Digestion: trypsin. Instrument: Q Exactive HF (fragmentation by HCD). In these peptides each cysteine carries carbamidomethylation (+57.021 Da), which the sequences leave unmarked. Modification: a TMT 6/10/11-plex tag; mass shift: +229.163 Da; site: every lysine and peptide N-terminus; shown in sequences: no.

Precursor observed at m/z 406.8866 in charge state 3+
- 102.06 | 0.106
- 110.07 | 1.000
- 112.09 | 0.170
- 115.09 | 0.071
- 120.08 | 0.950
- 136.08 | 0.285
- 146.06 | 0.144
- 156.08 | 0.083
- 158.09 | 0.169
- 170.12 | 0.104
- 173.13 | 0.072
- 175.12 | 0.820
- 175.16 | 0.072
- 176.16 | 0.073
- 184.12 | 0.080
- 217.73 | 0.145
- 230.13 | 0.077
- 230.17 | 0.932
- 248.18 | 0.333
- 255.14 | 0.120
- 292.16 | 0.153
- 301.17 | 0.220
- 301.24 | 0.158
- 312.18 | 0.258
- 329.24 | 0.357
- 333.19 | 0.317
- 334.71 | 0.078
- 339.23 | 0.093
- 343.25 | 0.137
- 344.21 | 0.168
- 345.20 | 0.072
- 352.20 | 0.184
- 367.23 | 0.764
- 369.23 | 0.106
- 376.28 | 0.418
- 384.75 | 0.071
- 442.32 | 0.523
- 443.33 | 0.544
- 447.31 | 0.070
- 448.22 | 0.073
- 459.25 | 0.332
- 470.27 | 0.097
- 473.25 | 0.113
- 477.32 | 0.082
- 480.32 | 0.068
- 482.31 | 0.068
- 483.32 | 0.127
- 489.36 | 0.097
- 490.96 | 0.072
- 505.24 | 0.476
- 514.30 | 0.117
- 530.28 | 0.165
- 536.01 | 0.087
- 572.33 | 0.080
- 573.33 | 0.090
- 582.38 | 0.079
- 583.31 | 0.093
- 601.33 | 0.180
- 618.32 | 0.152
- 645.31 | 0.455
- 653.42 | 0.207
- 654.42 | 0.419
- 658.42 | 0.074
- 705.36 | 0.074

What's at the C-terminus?
Arginine, i.e. R.

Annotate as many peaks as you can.
175.12 -> y(1)+, 333.19 -> y(3)+, 448.22 -> y(4)+, 505.24 -> y(5)+, 618.32 -> y(6)+, 705.36 -> y(7)+, 367.23 -> b(1)+, 184.12 -> b(1)++, 514.30 -> b(2)+, 601.33 -> b(3)+, 301.17 -> b(3)++, 158.09 -> y(1)-NH3+, 292.16 -> b(3)-H2O++, 339.23 -> a(1)+, 573.33 -> a(3)+, 110.07 -> imm. H, 112.09 -> imm. R-NH3, 120.08 -> imm. F, 230.17 -> whole tag

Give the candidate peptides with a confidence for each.
#1 HFSIGDASR (confidence 0.99)
Probable second peptide in the scan: NEGDLFHR (3+), giving 312.18 -> y(2)+, 459.25 -> y(3)+, 473.25 -> b(2)+, 530.28 -> b(3)+, 572.33 -> y(4)+, 645.31 -> b(4)+